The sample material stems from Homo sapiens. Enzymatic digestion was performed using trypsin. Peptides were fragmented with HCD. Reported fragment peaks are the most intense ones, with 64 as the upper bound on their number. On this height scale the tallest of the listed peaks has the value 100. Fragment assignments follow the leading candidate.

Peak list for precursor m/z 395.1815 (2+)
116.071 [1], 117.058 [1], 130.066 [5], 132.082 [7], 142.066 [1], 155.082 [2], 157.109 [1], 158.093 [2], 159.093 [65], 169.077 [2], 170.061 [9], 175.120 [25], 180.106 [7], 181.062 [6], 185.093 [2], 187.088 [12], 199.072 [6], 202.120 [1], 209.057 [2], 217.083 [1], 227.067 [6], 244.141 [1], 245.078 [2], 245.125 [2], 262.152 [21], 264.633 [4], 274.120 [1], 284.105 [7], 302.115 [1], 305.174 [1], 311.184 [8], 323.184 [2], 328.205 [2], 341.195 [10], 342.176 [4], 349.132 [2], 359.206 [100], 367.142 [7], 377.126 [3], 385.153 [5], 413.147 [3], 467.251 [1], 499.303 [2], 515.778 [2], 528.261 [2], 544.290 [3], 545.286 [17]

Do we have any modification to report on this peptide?
Nope.

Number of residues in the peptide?
Residues: 6.

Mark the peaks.
157.109 = y1-H2O+, 158.093 = y1-NH3+, 159.093 = imm. W, 175.120 = y1+, 185.093 = internal PS, 217.083 = a2+, 227.067 = b2-H2O+, 244.141 = y2-H2O+, 245.078 = b2+, 245.125 = y2-NH3+, 262.152 = y2+, 264.633 = y4-NH3++, 274.120 = internal DW-CO, 302.115 = internal DW, 341.195 = y3-H2O+, 342.176 = y3-NH3+, 359.206 = y3+, 413.147 = b3-H2O+, 528.261 = y4-NH3+, 545.286 = y4+

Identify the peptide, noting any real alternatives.
EDWPSR (strong, 95%)

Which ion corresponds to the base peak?
The ion y3+ gives the peak at m/z 359.206; it corresponds to the last 3 residues (PSR), charge 1+.

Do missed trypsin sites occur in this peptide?
None present.